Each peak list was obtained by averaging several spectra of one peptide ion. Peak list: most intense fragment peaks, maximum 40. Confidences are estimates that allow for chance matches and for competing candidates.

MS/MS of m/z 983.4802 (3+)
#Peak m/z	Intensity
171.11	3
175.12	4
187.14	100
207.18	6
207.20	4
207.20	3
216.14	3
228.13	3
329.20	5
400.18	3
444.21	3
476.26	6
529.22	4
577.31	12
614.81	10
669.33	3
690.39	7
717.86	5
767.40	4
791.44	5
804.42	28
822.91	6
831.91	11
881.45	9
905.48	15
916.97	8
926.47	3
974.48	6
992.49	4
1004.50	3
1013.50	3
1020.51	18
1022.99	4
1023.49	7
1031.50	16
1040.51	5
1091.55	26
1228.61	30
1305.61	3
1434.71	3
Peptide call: NGELT[Phospho]RTLNDAVEVKHADNTLTFGPR, 50% / NGELTRT[Phospho]LNDAVEVKHADNTLTFGPR, 40%
Protein's organism: Escherichia coli
Peaks accounted for (first sequence): 175.12 -> y1, 329.20 -> y3, 476.26 -> y4, 577.31 -> y5, 690.39 -> y6, 791.44 -> y7, 905.48 -> y8, 1020.51 -> y9, 1091.55 -> y10, 1228.61 -> y11, 614.81 -> y11^2, 992.49 -> y18^2, 926.47 -> y17-H2O^2, 400.18 -> internal-NDAV, 444.21 -> internal-TLND

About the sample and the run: The sample was sourced from Escherichia coli. Dissociation method: HCD.